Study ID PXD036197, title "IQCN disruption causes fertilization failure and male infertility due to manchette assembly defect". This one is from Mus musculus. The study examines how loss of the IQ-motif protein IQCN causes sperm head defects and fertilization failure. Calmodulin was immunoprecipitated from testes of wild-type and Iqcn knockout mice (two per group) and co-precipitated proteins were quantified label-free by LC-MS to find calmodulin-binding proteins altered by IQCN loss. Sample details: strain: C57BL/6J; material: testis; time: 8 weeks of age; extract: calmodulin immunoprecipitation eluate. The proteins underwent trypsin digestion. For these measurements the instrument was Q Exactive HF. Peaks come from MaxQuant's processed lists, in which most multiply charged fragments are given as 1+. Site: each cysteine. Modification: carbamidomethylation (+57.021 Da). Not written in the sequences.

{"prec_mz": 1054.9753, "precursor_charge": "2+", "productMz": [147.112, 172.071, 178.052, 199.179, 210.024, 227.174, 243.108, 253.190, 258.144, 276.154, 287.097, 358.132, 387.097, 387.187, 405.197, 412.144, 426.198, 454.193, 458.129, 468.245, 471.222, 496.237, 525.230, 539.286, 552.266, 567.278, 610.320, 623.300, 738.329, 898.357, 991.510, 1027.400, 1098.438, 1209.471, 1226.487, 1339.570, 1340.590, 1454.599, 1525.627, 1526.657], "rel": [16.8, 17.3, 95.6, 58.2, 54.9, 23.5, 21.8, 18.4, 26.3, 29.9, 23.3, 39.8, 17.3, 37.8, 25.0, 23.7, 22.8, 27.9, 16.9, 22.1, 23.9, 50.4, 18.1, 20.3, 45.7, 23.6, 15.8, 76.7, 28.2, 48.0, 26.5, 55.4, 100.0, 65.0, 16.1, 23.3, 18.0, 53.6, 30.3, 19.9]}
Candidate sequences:
1) ILDGNAADLQAECDAFEEK	confident, 99%
Theoretical neutral mass: 2107.9368 Da
Cleavages seen: 14 of 18
Peptide ends: one end was not made by the enzyme
Peak assignments: 147.112 = y(1), 276.154 = y(2), 405.197 = y(3), 552.266 = y(4), 623.300 = y(5), 738.329 = y(6), 898.357 = y(7), 1027.400 = y(8), 1098.438 = y(9), 1226.487 = y(10), 1339.570 = y(11), 1454.599 = y(12), 1525.627 = y(13), 227.174 = b(2), 258.144 = y(2)-H2O, 387.187 = y(3)-H2O, 1209.471 = y(10)-NH3, 496.237 = b(5)-NH3, 567.278 = b(6)-NH3, 199.179 = a(2), 172.071 = internal-GN, 243.108 = internal-GNA, 287.097 = internal-DGN, 358.132 = internal-DGNA